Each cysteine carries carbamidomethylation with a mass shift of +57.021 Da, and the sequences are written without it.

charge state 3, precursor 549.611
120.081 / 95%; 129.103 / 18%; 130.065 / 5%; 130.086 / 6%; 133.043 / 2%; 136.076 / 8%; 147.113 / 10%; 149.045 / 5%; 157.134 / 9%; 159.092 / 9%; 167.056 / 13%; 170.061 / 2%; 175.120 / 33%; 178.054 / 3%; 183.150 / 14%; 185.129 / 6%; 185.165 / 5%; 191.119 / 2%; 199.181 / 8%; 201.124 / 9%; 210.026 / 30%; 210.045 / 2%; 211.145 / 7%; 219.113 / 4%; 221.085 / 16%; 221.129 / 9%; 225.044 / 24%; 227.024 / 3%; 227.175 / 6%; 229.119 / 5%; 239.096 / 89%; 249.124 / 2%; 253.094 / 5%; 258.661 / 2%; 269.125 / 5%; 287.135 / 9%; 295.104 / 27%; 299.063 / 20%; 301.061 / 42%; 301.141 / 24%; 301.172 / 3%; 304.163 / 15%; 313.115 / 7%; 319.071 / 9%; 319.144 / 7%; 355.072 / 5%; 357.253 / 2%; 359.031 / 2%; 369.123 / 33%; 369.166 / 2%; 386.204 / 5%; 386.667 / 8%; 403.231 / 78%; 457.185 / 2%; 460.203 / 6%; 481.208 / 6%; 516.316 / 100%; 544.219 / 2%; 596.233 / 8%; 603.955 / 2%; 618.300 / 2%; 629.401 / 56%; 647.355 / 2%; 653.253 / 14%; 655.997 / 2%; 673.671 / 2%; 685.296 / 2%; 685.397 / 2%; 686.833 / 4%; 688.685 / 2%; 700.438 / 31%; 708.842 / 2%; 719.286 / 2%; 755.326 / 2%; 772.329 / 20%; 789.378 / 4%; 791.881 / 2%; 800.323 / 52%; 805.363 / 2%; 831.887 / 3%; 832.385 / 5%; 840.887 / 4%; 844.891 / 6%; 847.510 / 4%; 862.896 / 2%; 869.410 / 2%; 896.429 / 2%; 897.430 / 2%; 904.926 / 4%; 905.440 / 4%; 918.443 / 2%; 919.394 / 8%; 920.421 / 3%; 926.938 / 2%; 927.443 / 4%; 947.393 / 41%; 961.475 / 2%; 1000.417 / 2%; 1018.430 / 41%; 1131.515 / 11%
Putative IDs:
1. DIDHDGFFALLVER | very high, 99%
Modifications: none
Elemental formula: C75H111N19O23
Calculated mass: 1645.8100 Da
Explained intensity: 55%
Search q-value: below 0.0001
Measured neutral mass: 1645.811 Da
Order not shown by the fragments: D1-I2, D3-H4
Fragment assignments:
* 175.120 = y1
* 304.163 = y2
* 403.231 = y3
* 516.316 = y4
* 258.661 = y4²⁺
* 629.401 = y5
* 700.438 = y6
* 847.510 = y7
* 229.119 = b2
* 481.208 = b4
* 596.233 = b5
* 653.253 = b6
* 800.323 = b7
* 947.393 = b8
* 1018.430 = b9
* 1131.515 = b10
* 287.135 = y2-NH3
* 386.204 = y3-NH3
* 1000.417 = b9-H2O
* 201.124 = a2
* 772.329 = a7
* 919.394 = a8
* 157.134 = internal AL-CO
* 185.129 = internal AL
* 191.119 = internal FA-CO
* 199.181 = internal LL-CO
* 219.113 = internal FA
* 227.175 = internal LL
* 253.094 = internal DH
* 457.185 = internal HDGF
* 120.081 = F immonium

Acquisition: enzyme=trypsin. These spectra were measured on Q Exactive.